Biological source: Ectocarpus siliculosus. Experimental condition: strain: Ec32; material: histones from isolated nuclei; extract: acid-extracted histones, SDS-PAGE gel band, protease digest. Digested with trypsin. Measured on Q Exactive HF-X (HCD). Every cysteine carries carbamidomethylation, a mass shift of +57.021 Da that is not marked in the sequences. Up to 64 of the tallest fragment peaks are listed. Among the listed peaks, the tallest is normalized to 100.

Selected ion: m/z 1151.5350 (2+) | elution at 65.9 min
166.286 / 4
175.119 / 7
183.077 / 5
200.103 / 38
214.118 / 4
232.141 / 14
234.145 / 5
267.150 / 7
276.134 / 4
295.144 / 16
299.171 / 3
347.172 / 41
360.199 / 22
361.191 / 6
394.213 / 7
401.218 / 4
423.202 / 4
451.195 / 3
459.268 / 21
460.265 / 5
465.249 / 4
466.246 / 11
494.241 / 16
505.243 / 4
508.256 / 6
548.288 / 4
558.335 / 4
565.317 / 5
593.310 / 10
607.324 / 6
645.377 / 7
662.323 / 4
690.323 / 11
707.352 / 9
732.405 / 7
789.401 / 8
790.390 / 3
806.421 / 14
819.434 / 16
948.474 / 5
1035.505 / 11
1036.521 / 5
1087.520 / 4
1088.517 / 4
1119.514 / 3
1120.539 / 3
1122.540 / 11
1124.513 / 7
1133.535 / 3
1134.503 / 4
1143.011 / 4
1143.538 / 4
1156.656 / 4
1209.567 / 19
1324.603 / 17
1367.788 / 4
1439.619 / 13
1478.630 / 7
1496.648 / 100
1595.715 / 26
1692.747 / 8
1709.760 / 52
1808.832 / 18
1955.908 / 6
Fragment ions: y(1) (175.119) | b(2)-NH3 (183.077) | b(2) (200.103) | internal-VN (214.118) | y(2) (232.141) | internal-FF-CO (267.150) | internal-QF (276.134) | internal-FF (295.144) | b(3) (347.172) | y(3) (360.199) | internal-FFV (394.213) | internal-QFF (423.202) | y(4) (459.268) | a(4) (466.246) | b(4) (494.241) | internal-FFVN (508.256) | y(5) (558.335) | a(5) (565.317) | b(5) (593.310) | b(6)-NH3 (690.323) | b(6) (707.352) | y(7) (732.405) | b(7)-NH3 (789.401) | b(7) (806.421) | y(8) (819.434) | y(9) (948.474) | y(10) (1035.505) | y(11) (1122.540) | precursor-NH3 2+ (1143.011) | y(12) (1209.567) | y(13) (1324.603) | y(14) (1439.619) | y(15)-H2O (1478.630) | y(15) (1496.648) | y(16) (1595.715) | y(17)-NH3 (1692.747) | y(17) (1709.760) | y(18) (1808.832) | y(19) (1955.908)
What it could be: {"AQFFVNVGDDSSSESSSVVQGR": "secure"}
Chemical formula: C96H148N28O38
Precursor error: +2.0 ppm
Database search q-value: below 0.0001
From protein: Argonaute 1 (AGO1, D7FQK3)
Location: 918-939
Precursor neutral mass: 2301.055 Da
Residues whose order the peaks leave open: A1-Q2